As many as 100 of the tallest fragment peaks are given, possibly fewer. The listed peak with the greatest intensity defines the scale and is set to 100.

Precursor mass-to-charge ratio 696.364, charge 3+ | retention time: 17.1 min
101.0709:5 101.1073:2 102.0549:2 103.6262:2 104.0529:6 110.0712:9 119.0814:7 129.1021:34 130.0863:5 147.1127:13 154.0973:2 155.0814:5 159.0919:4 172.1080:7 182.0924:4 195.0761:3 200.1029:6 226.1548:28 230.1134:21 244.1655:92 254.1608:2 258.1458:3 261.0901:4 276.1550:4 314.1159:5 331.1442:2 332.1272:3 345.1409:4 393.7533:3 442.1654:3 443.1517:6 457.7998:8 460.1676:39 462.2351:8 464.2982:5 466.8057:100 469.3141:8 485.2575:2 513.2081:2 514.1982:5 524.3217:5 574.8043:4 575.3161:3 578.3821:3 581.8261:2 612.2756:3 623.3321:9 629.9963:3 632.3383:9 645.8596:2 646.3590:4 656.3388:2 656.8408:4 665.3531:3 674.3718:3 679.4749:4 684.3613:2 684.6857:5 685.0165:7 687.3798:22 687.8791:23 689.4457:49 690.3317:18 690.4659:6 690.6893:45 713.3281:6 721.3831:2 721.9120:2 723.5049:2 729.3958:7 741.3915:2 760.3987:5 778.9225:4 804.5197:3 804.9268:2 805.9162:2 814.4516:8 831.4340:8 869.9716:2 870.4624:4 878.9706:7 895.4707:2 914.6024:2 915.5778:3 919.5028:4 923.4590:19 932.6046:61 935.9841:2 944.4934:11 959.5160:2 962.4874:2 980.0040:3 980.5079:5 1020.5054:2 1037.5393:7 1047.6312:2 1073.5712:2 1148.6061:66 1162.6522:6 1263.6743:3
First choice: QAMEAVKQQNKANALWEK 0.99
Modified residues: none | Theoretical neutral mass: 2086.0630 Da | Share of listed intensity explained: 27% | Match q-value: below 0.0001 | Protein's organism: Akkermansia muciniphila
Matched peaks:
101.0709 → a1
101.1073 → imm(K)
102.0549 → imm(E)
104.0529 → imm(M)
129.1021 → y1-18
130.0863 → y1-17
147.1127 → y1
159.0919 → imm(W)
172.1080 → a2
182.0924 → b2-18
200.1029 → b2
258.1458 → y2-18
276.1550 → y2
314.1159 → b3-17
331.1442 → b3
332.1272 → int(AME)
443.1517 → b4-17
462.2351 → y3
513.2081 → b5-18
514.1982 → b5-17
575.3161 → y4
612.2756 → b6-18
629.9963 → y16^3+
646.3590 → y5
656.3388 → y11-18^2+
656.8408 → y11-17^2+
665.3531 → y11^2+
690.6893 → precursor-17^3+
729.3958 → y12^2+
760.3987 → y6
778.9225 → y13^2+
814.4516 → y14^2+
831.4340 → y7
869.9716 → y15-18^2+
870.4624 → y15-17^2+
878.9706 → y15^2+
935.9841 → y16-17^2+
944.4934 → y16^2+
959.5160 → y8
980.0040 → y17^2+
980.5079 → y17^2+ iso1
1073.5712 → y9

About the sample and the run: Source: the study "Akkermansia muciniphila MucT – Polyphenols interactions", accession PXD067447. Derived from Akkermansia muciniphila ATCC BAA-835. Enzyme used for proteolysis: trypsin. The instrument was Orbitrap Exploris 480, and the fragmentation method was HCD.